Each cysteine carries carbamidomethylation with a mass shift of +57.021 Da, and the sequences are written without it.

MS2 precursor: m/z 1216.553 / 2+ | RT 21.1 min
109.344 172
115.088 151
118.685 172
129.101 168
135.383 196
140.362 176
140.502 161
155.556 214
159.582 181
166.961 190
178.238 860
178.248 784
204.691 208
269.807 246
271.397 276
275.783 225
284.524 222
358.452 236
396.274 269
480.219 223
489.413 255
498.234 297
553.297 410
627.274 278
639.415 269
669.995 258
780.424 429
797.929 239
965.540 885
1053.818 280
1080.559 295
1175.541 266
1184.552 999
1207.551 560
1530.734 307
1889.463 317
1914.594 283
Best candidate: ATSHTEM[+15.9949]QGYETDGKGGIKYDK
Confidence in the match: 90%
Could also be: n/a
Modified residues: oxidation on M7 | Molecular formula: C102H158N28O39S | Intensity explained: 41% | Backbone bonds with an ion: 7 of 21 | From protein: PorT family protein (CTI18_05610, A0A2G8IBC9) | Position in protein: 142-163 | Species: Prevotella intermedia | Measured neutral mass: 2431.091 Da
Fragment assignments:
129.101	y1-H2O
480.219	b5-H2O
498.234	b5
553.297	y4
627.274	b6
780.424	y7
965.540	y9
1080.559	y10
1184.552	prec-CH4SO++
1207.551	prec-H2O++
1530.734	y14

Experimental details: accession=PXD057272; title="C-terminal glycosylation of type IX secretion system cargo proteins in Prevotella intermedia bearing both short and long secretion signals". Sampled organism(s): Prevotella intermedia ATCC 25611 = DSM 20706. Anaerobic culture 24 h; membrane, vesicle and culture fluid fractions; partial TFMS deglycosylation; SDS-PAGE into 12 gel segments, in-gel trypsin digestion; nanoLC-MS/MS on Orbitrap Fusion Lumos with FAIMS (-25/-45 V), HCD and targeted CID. The peptides come from proteins digested with trypsin. MS instrument: Orbitrap Fusion Lumos | fragmentation: HCD.